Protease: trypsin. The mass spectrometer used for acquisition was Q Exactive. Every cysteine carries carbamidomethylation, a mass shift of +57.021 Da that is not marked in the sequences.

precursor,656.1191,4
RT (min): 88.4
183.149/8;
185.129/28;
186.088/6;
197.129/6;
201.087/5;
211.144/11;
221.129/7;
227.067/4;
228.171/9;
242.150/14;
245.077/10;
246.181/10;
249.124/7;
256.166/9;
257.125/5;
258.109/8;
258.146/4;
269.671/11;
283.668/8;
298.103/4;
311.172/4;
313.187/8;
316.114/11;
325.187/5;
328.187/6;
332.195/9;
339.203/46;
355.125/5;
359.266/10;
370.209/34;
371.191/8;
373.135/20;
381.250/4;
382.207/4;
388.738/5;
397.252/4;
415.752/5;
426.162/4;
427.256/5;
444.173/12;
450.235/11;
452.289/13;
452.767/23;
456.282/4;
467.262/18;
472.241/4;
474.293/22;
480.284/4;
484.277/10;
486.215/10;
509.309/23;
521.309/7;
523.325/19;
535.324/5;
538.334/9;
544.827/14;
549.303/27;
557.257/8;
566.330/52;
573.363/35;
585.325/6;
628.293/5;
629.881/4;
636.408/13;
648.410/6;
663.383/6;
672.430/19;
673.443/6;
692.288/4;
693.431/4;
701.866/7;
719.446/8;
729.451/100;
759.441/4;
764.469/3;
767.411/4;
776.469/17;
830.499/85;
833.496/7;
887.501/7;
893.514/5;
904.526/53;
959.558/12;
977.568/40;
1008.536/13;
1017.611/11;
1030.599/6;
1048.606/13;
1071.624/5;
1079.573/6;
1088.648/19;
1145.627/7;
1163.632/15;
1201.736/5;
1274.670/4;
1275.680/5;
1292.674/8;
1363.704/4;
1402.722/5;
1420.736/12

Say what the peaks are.
* 246.18 = y2+
* 359.27 = y3+
* 474.29 = y4+
* 573.36 = y5+
* 672.43 = y6+
* 729.45 = y7+
* 830.50 = y8+
* 415.75 = y8++
* 977.57 = y9+
* 1048.61 = y10+
* 1163.63 = y11+
* 1292.67 = y12+
* 1363.70 = y13+
* 1420.74 = y14+
* 767.41 = y15++
* 185.13 = b2+
* 256.17 = b3+
* 370.21 = b4+
* 467.26 = b5+
* 566.33 = b6+
* 663.38 = b7+
* 776.47 = b8+
* 904.53 = b9+
* 1017.61 = b10+
* 1088.65 = b11+
* 1201.74 = b12+
* 456.28 = y4-H2O+
* 959.56 = y9-H2O+
* 480.28 = y9-H2O++
* 1030.60 = y10-H2O+
* 1145.63 = y11-H2O+
* 1274.67 = y12-H2O+
* 1402.72 = y14-H2O+
* 701.87 = y14-H2O++
* 450.24 = b5-NH3+
* 549.30 = b6-NH3+
* 759.44 = b8-NH3+
* 887.50 = b9-NH3+
* 1071.62 = b11-NH3+
* 228.17 = a3+
* 538.33 = a6+
* 183.15 = internal-PL-CO
* 186.09 = internal-AN
* 197.13 = internal-PV
* 201.09 = internal-AE
* 211.14 = internal-PL
* 221.13 = internal-FT-CO
* 227.07 = internal-ED-H2O
* 242.15 = internal-LQ
* 245.08 = internal-ED
* 249.12 = internal-FT
* 257.13 = internal-AAN
* 258.11 = internal-GAE
* 258.15 = internal-TGV
* 298.10 = internal-AED-H2O
* 311.17 = internal-NPV
* 313.19 = internal-QLA
* 316.11 = internal-AED
* 328.19 = internal-VDL
* 339.20 = internal-PLQ
* 371.19 = internal-IGAE
* 373.14 = internal-GAED
* 382.21 = internal-ANPV
* 427.26 = internal-VVDL
* 452.29 = internal-PLQL
* 523.33 = internal-PLQLA
* 535.32 = internal-PVPLQ
* 636.41 = internal-PLQLAI
* 648.41 = internal-PVPLQL
* 673.44 = y6+ M+1
* 1275.68 = y12-H2O+ M+1

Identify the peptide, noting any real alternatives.
  LAANPVPLQLAIGAEDAFTGVVDLVK (near certain)

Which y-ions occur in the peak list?
y2, y3, y4, y5, y6, y7, y8, y9, y10, y11, y12, y13, y14 and y15.

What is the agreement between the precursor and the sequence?
Computed m/z 656.1192, giving -0.1 ppm error.

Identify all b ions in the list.
b2, b3, b4, b5, b6, b7, b8, b9, b10, b11 and b12.

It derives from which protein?
Elongation factor G (fusA, Q7N9B2), residues 162 to 187.